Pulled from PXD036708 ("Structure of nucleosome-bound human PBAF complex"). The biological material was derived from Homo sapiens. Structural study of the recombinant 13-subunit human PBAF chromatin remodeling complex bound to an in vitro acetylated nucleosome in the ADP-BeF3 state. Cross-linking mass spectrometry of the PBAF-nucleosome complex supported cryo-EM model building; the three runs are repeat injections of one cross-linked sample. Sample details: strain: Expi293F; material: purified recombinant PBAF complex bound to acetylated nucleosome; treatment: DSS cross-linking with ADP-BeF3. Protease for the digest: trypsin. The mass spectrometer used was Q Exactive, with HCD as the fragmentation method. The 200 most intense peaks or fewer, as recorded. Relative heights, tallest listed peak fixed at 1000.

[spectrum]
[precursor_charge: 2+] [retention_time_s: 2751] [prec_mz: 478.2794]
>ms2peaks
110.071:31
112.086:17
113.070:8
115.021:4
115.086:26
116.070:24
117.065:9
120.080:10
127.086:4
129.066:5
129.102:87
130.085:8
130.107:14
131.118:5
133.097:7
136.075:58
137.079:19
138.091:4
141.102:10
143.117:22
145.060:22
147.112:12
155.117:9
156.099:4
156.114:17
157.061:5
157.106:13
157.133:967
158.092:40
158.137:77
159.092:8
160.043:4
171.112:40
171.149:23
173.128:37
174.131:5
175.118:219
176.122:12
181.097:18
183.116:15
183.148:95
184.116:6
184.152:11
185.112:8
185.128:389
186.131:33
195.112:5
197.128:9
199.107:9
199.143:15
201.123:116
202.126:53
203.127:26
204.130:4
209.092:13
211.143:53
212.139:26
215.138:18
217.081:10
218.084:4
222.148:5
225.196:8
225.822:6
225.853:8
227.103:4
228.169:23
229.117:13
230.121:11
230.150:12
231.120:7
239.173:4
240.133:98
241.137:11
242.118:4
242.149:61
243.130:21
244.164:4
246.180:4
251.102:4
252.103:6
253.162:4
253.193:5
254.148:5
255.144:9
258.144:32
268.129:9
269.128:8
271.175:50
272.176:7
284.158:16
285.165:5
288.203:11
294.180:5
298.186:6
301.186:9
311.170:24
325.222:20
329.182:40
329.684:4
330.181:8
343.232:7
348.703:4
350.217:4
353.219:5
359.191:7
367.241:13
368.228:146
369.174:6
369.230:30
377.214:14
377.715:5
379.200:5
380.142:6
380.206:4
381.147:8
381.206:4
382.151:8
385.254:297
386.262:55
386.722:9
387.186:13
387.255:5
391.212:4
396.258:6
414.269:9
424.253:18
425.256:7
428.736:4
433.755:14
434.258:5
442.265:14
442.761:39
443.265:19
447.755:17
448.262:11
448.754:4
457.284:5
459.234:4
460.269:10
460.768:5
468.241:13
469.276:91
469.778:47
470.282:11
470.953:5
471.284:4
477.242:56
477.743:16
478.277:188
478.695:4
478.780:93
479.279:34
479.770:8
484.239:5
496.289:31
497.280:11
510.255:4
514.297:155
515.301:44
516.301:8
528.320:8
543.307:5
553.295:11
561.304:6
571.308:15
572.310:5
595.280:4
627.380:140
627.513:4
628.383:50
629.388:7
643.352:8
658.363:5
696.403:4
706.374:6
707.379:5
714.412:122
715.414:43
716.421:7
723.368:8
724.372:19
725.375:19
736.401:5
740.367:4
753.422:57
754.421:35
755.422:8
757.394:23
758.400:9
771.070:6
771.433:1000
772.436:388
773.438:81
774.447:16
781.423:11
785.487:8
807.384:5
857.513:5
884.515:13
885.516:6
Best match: ALGSLEPLR (firm, 99%)
Mods: none
Molecular formula: C42H74N12O13
Precursor mass error: -5.8 ppm
Bonds covered: 8 of 8
Protein's organism: Homo sapiens
Observed mass: 954.544 Da
Order not fixed by the main ion series: none
What each peak is: 112.086 immonium R-17, 117.065 int. GS-28, 143.117 int. LG-28, 145.060 int. GS, 157.106 y1-18, 157.133 a2, 158.092 y1-17, 158.137 a2 M+1, 171.112 int. LG, 173.128 int. SL-28, 174.131 int. SL-28 M+1, 175.118 y1, 176.122 y1 M+1, 183.148 int. PL-28, 184.152 int. PL-28 M+1, 185.128 b2, 186.131 b2 M+1, 199.107 int. EP-28, 201.123 int. SL, 209.092 int. EP-18, 211.143 int. PL, 227.103 int. EP, 240.133 int. LGS-18, 241.137 int. LGS-18 M+1, 242.149 b3, 258.144 int. LGS, 271.175 y2-17, 272.176 y2-17 M+1, 288.203 y2, 301.186 a4, 311.170 b4-18, 329.182 b4, 348.703 y6-18^2, 368.228 y3-17, 369.230 y3-17 M+1, 377.214 y7-18^2, 377.715 y7-18^2 M+1, 385.254 y3, 387.186 int. GSLE, 414.269 a5, 424.253 b5-18, 425.256 b5-18 M+1, 433.755 y8-18^2, 434.258 y8-18^2 M+1, 442.265 b5, 442.761 y8^2, 443.265 y8^2 M+1, 469.276 precursor-18^2, 469.778 precursor-18^2 M+1, 470.282 precursor-18^2 M+2, 478.277 precursor^2, 478.780 precursor^2 M+1, 479.279 precursor^2 M+2, 496.289 y4-18, 514.297 y4, 515.301 y4 M+1, 516.301 y4 M+2, 553.295 b6-18, 571.308 b6, 572.310 b6 M+1, 627.380 y5, 628.383 y5 M+1, 629.388 y5 M+2, 696.403 y6-18, 714.412 y6, 715.414 y6 M+1, 716.421 y6 M+2, 753.422 y7-18, 754.421 y7-18 M+1, 755.422 y7-18 M+2, 771.433 y7, 772.436 y7 M+1, 773.438 y7 M+2, 774.447 y7 M+3, 884.515 y8, 885.516 y8 M+1